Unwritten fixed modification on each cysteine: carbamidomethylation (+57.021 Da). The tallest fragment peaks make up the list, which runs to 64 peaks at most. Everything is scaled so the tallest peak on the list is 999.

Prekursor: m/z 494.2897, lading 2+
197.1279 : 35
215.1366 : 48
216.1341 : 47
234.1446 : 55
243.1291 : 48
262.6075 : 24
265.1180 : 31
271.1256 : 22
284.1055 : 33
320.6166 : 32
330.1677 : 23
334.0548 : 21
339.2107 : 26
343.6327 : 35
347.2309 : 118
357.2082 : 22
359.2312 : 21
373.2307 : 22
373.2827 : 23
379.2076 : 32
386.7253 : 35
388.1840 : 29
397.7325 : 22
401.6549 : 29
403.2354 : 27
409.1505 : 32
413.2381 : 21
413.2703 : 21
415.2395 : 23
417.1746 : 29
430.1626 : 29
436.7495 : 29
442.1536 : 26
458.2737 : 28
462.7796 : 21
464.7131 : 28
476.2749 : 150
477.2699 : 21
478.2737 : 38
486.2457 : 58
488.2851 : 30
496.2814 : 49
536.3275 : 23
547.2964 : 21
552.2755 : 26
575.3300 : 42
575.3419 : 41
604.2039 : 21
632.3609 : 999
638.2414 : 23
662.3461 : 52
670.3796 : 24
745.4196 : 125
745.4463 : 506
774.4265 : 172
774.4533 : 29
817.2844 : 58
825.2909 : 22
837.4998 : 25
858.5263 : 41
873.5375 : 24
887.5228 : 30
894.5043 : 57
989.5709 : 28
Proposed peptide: ELLGVELSK - 99%
Modifications: none | Theoretical neutral mass: 986.5648 Da | Source protein: Ribonuclease D (CCNA_03717, A0A0H3CFR3) | Location: 123-131 | Species: Caulobacter vibrioides
Ion assignments: 215.1366 a2 | 216.1341 y2-H2O | 234.1446 y2 | 243.1291 b2 | 330.1677 internal ELS | 347.2309 y3 | 373.2307 y7++ | 413.2381 b4 | 476.2749 y4 | 575.3419 y5 | 632.3609 y6 | 745.4463 y7 | 858.5263 y8

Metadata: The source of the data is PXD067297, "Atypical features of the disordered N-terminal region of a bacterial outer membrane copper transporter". Sampled organism(s): Caulobacter vibrioides NA1000. The sample: strain: NA1000; medium: PYE. For digestion, trypsin was used. These spectra were measured on timsTOF Pro.